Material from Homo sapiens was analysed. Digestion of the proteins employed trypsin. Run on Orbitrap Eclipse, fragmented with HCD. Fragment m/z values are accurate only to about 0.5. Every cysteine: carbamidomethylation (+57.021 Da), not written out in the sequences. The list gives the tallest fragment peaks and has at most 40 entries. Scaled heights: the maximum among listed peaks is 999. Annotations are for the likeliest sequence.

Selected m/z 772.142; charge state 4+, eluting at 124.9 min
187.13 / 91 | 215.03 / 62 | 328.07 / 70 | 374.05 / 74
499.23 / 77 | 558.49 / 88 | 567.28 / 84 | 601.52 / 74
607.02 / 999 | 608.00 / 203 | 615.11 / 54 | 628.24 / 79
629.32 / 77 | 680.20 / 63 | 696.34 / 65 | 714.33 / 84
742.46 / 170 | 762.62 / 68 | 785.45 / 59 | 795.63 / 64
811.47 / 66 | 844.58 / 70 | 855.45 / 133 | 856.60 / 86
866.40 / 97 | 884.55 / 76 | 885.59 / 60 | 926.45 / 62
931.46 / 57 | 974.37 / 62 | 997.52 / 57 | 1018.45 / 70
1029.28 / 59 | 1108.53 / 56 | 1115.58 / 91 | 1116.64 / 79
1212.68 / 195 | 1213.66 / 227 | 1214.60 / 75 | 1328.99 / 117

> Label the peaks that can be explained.
y10++ at 607.02, y10 at 1212.68, y6 at 742.46, y7 at 855.45, b8-H2O at 866.40, a2 at 187.13, y9 at 1115.58, y9++ at 558.49, y7 13C at 856.60, b6 at 714.33, y5 at 628.24, y9 13C at 1116.64, y4 at 499.23, b8 at 884.55, b5 at 601.52, b15++ at 844.58, y8 at 1018.45, b3 at 328.07, b6-H2O at 696.34, b2 at 215.03, b9-H2O at 997.52

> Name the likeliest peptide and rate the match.
VDIWSLGIMAIEMVEGEPPYLNENPLR - 0.99

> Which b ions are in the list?
b2, b3, b5, b6, b8 and b15.

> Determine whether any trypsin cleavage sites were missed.
No.